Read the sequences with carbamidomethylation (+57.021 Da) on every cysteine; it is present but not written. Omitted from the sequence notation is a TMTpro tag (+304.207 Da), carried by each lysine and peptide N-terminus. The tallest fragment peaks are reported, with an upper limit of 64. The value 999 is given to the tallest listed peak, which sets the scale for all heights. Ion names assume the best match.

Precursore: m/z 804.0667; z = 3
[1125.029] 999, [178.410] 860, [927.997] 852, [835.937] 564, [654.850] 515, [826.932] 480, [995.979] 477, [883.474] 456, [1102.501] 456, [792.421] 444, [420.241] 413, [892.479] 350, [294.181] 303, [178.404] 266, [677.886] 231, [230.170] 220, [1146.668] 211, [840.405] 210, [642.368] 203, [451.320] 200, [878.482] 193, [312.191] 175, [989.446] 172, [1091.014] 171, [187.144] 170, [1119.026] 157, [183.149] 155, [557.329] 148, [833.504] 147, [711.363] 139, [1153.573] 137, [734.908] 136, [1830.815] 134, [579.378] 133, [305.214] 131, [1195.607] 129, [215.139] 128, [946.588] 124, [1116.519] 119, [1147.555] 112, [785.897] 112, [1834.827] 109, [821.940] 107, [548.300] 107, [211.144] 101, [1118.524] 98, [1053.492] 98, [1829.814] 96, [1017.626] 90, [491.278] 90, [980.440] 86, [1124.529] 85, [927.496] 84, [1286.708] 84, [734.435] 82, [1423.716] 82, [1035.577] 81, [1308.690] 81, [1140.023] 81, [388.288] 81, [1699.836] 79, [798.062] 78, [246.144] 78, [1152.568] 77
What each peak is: no assignments
Proposed sequence: no peptide assigned

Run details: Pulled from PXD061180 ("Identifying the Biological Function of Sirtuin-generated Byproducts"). The sample is from Homo sapiens. Enzymatic digestion was performed using trypsin. Note that the data were acquired on Orbitrap Fusion Lumos with HCD fragmentation.